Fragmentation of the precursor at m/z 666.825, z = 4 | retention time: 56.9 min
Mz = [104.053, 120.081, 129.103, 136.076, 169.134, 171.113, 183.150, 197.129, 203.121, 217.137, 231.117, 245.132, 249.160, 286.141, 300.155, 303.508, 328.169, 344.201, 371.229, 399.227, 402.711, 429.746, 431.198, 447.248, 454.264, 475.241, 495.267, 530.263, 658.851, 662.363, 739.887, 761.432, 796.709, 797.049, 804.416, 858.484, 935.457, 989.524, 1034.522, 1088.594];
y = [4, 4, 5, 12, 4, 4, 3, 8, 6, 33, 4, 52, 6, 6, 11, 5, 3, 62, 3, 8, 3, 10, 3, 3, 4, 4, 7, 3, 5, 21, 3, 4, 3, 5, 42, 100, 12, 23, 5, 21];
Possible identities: none found
Measured neutral mass: 2663.271 Da

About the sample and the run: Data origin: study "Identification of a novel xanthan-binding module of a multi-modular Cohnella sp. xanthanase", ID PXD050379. Source organism: Cohnella sp. Sample conditions: strain: 56 VKM B-36720; genome: JAZDQE000000000; material: culture supernatant (secretome); extract: in-gel tryptic digest. Digestion protease: trypsin. Instrument: Q Exactive HF; fragmentation: HCD.